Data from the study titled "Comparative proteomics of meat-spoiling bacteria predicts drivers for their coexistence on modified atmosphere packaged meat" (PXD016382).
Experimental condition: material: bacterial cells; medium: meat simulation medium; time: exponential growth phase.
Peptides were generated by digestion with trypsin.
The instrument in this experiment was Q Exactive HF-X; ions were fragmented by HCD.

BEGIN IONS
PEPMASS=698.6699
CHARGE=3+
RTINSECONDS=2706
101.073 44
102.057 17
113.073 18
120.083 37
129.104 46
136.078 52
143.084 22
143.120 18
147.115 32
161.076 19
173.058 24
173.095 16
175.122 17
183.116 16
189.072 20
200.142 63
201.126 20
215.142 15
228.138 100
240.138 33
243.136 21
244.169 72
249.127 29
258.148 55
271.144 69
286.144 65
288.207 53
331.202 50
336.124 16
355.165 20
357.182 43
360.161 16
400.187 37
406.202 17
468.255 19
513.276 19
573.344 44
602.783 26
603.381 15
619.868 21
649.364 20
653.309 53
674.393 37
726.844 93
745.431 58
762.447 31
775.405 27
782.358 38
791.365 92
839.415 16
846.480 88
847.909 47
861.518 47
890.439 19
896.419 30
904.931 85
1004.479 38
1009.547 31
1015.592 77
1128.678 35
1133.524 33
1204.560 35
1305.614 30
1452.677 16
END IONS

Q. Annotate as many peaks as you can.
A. 147.115 (y1 +K), 244.169 (y2 +P), 331.202 (y3 +S), 573.344 (y5 +NK), 775.405 (y7 +SD), 1004.479 (y9 +ND), 1133.524 (y10 +E), 602.783 (y11++ +A), 1305.614 (y12 +T), 653.309 (y12++), 1452.677 (y13 +F), 726.844 (y13++), 791.365 (y14++ +E), 847.909 (y15++ +L), 904.931 (y16++ +N), 173.058 (b2 +DG), 286.144 (b3 +I), 400.187 (b4 +N), 513.276 (b5 +L), 890.439 (b8 +EFT), 1204.560 (b11 +AEN), 129.104 (y1-H2O), 782.358 (y14-H2O++), 896.419 (y16-NH3++), 258.148 (a3), 173.095 (internal TA), 200.142 (internal IN-CO), 215.142 (internal LE-CO), 228.138 (internal IN), 243.136 (internal LE), 249.127 (internal FT), 357.182 (internal NLE), 102.057 (imm E), 120.083 (imm F)

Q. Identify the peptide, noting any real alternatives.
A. DGINLEFTAENDSDNKSPK
How sure: 99%

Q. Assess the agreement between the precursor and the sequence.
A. Theory gives m/z 698.6589; the error is then +15.7 ppm.